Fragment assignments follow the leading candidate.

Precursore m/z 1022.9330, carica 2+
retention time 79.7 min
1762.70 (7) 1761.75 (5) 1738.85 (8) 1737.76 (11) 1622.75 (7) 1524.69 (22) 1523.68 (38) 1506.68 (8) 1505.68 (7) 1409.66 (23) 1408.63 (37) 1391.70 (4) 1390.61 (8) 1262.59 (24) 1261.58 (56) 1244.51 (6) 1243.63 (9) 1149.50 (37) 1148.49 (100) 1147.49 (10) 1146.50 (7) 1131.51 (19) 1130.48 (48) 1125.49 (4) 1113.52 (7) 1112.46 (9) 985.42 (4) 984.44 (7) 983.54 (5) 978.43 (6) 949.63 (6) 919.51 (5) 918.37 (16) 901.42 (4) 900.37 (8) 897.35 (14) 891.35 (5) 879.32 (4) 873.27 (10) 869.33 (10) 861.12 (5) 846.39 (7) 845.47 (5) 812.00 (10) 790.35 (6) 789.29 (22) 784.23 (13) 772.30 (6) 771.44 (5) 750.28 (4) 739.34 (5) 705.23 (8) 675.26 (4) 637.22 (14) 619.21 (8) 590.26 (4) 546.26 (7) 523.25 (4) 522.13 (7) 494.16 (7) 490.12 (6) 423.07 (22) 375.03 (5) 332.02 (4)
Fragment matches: {"y(4)": 546.26, "y(5) +E": 675.26, "y(6) +N": 789.29, "y(7) +E": 918.37, "y(9) +ET": 1148.49, "y(10) +I": 1261.58, "y(11) +F": 1408.63, "y(12) +D": 1523.68, "y(13) +V": 1622.75, "y(13)^2": 812.00, "y(14) +D": 1737.76, "b(3) +FC[+57.0215]D": 423.07, "b(4) +V": 522.13, "b(5) +D": 637.22, "b(6) +F": 784.23, "b(7) +I": 897.35, "b(14)": 1761.75, "y(6)-H2O": 771.44, "y(6)-NH3": 772.30, "y(7)-H2O": 900.37, "y(9)-H2O": 1130.48, "y(10)-H2O": 1243.63, "y(11)-H2O": 1390.61, "y(12)-H2O": 1505.68, "y(12)-NH3": 1506.68, "b(5)-H2O": 619.21, "b(7)-H2O": 879.32, "a(4)": 494.16, "a(7) or y(14)^2": 869.33, "y(6) iso1": 790.35, "y(7) iso1": 919.51, "y(9)-H2O iso1": 1131.51, "y(9) iso1": 1149.50, "y(10) iso1": 1262.59, "y(11) iso1": 1409.66, "y(12) iso1": 1524.69, "y(14) iso1": 1738.85, "b(14) iso1": 1762.70}
Peptide call: FC[+57.0215]DVDFIETENEFDHK
Estimated probability: 99%
PTMs: carbamidomethylation on C2
Mass error: -0.3 ppm
Explained intensity: 82%
Bonds covered: 11 of 15
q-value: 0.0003
Species: Mesomycoplasma hyopneumoniae
Stretches of unproven order: F1-C2, E8-T9, F13-D14, H15-K16

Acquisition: Organisms in this study: Mesomycoplasma hyopneumoniae 232 and Mycoplasma feriruminatoris. Experimental condition: strain: 232; material: cells; medium: Hayflick medium without glucose with 0.5% sodium pyruvate; time: 48 h growth. The digesting enzyme was trypsin. The spectra come from LTQ Orbitrap Velos, and fragmentation was by CID. The fragment scans are low resolution (about ±0.5 m/z).